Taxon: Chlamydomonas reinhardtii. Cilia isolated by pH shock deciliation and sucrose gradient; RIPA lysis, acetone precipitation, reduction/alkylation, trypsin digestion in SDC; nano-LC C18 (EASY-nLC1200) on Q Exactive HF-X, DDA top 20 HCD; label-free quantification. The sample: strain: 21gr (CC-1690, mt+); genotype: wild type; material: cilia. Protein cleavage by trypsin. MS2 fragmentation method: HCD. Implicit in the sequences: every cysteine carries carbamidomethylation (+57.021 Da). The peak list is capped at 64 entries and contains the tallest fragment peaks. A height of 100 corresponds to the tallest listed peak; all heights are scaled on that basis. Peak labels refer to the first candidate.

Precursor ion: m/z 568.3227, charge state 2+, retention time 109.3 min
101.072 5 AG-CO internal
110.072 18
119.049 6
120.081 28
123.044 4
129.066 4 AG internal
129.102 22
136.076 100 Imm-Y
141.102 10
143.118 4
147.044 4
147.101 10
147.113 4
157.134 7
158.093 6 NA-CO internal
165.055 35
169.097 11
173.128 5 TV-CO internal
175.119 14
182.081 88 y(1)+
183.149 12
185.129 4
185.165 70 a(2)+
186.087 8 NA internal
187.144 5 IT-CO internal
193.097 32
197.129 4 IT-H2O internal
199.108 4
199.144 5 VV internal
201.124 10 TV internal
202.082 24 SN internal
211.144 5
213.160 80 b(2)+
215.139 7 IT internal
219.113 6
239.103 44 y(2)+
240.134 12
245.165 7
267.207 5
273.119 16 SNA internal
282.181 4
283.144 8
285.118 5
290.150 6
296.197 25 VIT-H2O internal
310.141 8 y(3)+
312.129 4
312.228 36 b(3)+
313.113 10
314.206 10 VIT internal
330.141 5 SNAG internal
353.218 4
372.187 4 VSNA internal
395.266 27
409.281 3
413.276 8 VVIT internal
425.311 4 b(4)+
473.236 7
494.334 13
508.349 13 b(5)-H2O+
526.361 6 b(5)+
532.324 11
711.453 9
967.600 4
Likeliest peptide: IVVITVSNAGY, confident, 99%
Formula: C52H86N12O16
Intensity explained: 61%
Bond coverage: 7 of 10
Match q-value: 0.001